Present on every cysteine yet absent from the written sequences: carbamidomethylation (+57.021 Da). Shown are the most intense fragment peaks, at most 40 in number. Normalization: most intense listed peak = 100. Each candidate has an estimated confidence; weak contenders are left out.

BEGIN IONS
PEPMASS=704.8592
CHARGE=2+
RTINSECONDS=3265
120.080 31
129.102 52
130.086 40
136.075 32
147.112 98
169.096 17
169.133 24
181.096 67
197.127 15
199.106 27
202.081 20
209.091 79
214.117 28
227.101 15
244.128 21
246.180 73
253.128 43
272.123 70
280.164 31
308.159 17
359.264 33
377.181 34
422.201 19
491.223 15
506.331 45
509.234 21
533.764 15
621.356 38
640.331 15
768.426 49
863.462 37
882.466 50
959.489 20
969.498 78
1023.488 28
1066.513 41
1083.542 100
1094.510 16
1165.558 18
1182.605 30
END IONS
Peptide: EPVNSNFDFIVK
Probability: 99%
Theoretical neutral mass: 1407.7034 Da
Precursor mass error: +0.3 ppm
Protein: CD109 antigen (LOC116299474, A0A6P8I7L3)
Position in protein: 1302-1313
Order taken from the database: none
Interpreted peaks: imm. F (120.080), y1-H2O (129.102), y1-NH3 (130.086), y1 (147.112), internal-PV-CO (169.133), internal-PV (197.127), a2 (199.106), internal-NS (202.081), b2-H2O (209.091), internal-VN (214.117), b2 (227.101), y2 (246.180), b3-H2O (308.159), y3 (359.264), b4-H2O (422.201), y4 (506.331), b5-H2O (509.234), y9-NH3++ (533.764), y5 (621.356), y11++ (640.331), y6 (768.426), y7 (882.466), y8 (969.498), y9-NH3 (1066.513), y9 (1083.542), y10 (1182.605)

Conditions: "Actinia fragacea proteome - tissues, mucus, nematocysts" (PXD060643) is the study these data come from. The sample was obtained from Actinia fragacea. Experimental condition: extract: SDT buffer protein extract, trypsin digest. Protease used: trypsin. The mass spectrometer used for acquisition was Q Exactive HF.